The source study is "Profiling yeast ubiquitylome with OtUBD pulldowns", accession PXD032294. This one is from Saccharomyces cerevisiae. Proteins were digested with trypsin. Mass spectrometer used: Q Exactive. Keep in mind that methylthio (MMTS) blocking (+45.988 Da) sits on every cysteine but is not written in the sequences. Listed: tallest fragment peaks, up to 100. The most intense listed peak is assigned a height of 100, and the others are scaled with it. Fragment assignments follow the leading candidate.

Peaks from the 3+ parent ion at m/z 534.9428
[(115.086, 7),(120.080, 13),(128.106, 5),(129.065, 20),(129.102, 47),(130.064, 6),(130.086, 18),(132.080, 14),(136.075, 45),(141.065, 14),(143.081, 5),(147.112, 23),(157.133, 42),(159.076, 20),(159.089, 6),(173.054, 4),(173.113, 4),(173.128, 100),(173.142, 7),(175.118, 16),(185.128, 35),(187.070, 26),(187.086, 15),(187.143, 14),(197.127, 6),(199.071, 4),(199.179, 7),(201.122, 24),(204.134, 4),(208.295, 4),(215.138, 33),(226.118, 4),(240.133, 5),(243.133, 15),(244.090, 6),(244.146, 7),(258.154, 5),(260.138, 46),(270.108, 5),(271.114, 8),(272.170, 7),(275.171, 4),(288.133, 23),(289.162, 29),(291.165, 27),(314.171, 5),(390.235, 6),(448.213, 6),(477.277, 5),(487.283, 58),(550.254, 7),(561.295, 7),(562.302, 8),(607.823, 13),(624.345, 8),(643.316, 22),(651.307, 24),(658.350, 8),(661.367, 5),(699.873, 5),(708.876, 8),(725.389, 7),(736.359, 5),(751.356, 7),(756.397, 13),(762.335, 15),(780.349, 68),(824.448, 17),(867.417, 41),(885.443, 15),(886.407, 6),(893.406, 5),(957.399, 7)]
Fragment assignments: y1 (147.112), y2 (204.134), y3 (291.165), y4 (390.235), y5 (487.283), y5^2+ (244.146), y6 (624.345), y7 (725.389), y8 (824.448), y11^2+ (607.823), y12^2+ (658.350), y13^2+ (708.876), b2 (187.070), y1-H2O (129.102), y1-NH3 (130.086), y13-H2O^2+ (699.873), b3-H2O (270.108), b7-NH3 (762.335), b10-NH3^2+ (550.254), a2 (159.076), imm. F (120.080)
Best match: ADTTFDKVTHPVSGK [near certain, 99%]
Calculated monoisotopic mass: 1601.8049 Da
Matched intensity: 29%
Cleavages seen: 11 of 14
Taxon: Saccharomyces cerevisiae
Precursor neutral mass: 1601.807 Da
Stretches of unproven order: A1-D2, F5-K7